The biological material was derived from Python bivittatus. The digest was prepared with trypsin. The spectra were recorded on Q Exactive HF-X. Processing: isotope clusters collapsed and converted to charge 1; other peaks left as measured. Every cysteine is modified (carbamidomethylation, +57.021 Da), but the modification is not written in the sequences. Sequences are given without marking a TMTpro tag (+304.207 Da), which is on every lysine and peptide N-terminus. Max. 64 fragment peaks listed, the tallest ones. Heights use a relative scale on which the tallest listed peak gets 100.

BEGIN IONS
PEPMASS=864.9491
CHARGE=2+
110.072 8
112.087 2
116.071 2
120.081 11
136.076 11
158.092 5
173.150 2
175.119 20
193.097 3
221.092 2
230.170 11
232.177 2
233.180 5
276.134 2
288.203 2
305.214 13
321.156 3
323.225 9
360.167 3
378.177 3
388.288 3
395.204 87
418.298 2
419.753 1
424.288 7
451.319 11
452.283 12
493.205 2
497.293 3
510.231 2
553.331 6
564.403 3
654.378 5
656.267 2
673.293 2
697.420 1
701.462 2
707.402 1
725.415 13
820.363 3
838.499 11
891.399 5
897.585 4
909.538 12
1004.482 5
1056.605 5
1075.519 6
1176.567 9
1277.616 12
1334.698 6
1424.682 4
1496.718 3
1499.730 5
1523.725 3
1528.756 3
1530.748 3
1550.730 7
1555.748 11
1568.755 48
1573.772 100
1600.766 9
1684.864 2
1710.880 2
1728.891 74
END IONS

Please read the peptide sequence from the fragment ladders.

Taking the precursor at m/z 864.9491 with its charge of 2+, we get a neutral mass of 1727.884 Da.

Start at 19.018 (water plus a proton) and follow the y series from the C-terminus:
y1 175.119: +156.101 = R
y3 395.204: +220.085 = a gap (could be G + Y, in either order)
y4 510.231: +115.027 = D
y5 673.293: +163.062 = Y
y6 820.363: +147.070 = F
y7 891.399: +71.036 = A
y8 1004.482: +113.083 = L/I
y9 1075.519: +71.037 = A
y10 1176.567: +101.048 = T
y11 1277.616: +101.049 = T
Remainder from the last y ion to MH+: 451.27 = F with the terminal +304.21

From the N-terminus, the b series, with one proton (1.007) as its origin:
b1 452.283: +451.276 = F with the terminal +304.21
b2 553.331: +101.048 = T
b3 654.378: +101.047 = T
b4 725.415: +71.037 = A
b5 838.499: +113.084 = L/I
b6 909.538: +71.039 = A
b7 1056.605: +147.067 = F
b9 1334.698: +278.093 = a gap (could be D + Y, or F + M, or M + M(+15.99), in either order)
Final b -> MH+ less water: 376.18 = a stretch that the mass alone does not identify

So far the sequence reads FTTALAFYD<gap 220.085>R, with masses in place of the unread parts. L = Leu or Ile.

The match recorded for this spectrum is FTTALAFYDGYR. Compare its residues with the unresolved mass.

220.085: GY, 220.085 by calculation
Calculated mass 1727.884 Da; observed 1727.884 Da.

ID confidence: 99%
Ions assigned:
175.119,y1
395.204,y3
510.231,y4
673.293,y5
820.363,y6
891.399,y7
1004.482,y8
1075.519,y9
1176.567,y10
1277.616,y11
452.283,b1
553.331,b2
654.378,b3
725.415,b4
838.499,b5
909.538,b6
1056.605,b7
1334.698,b9
158.092,y1-NH3
321.156,y2-NH3
378.177,y3-NH3
493.205,y4-NH3
656.267,y5-NH3
707.402,b4-H2O
424.288,a1
697.420,a4
1728.891,parent
193.097,internal GY-CO
221.092,internal GY
112.087,Imm-R-NH3
120.081,Imm-F
136.076,Imm-Y
305.214,intact tag